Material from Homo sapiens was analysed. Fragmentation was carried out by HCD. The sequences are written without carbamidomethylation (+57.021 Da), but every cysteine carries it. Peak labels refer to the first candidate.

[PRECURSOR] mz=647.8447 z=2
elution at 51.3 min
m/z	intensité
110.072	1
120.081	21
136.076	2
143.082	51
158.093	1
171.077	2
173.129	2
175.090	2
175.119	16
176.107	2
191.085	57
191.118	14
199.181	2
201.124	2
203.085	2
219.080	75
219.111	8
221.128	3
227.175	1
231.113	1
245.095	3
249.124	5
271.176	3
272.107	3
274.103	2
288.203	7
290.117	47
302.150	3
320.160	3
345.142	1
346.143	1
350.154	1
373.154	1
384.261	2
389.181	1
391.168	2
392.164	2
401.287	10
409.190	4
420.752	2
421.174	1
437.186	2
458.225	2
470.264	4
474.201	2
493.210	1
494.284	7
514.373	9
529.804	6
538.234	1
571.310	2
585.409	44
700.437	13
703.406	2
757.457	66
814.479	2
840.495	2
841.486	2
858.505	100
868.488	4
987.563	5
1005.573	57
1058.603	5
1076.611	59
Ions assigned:
175.119  y1 +R
288.203  y2 +I
401.287  y3 +L
514.373  y4 +L
585.409  y5 +A
700.437  y6 +D
757.457  y7 +G
858.505  y8 +T
1005.573  y9 +F
1076.611  y10 +A
219.080  b2 +SM
290.117  b3 +A
437.186  b4 +F
538.234  b5 +T
158.093  y1-NH3
271.176  y2-NH3
384.261  y3-NH3
840.495  y8-H2O
841.486  y8-NH3
420.752  y8-H2O++
987.563  y9-H2O
494.284  y9-H2O++
1058.603  y10-H2O
529.804  y10-H2O++
272.107  b3-H2O
191.085  a2
409.190  a4
175.090  internal-MA-CO
191.118  internal-AF-CO
199.181  internal-LL-CO
203.085  internal-MA
219.111  internal-AF
221.128  internal-FT-CO
227.175  internal-LL
231.113  internal-FT-H2O
249.124  internal-FT
274.103  internal-TGD
302.150  internal-AFT-H2O
320.160  internal-AFT
345.142  internal-TGDA
350.154  internal-MAF
421.174  internal-FTGD
120.081  F immonium
Interpretation: SMAFTGDALLIR, near certain
PTMs: none; Molecular formula: C57H95N15O17S; Calculated monoisotopic mass: 1293.6751 Da; Explained intensity: 88%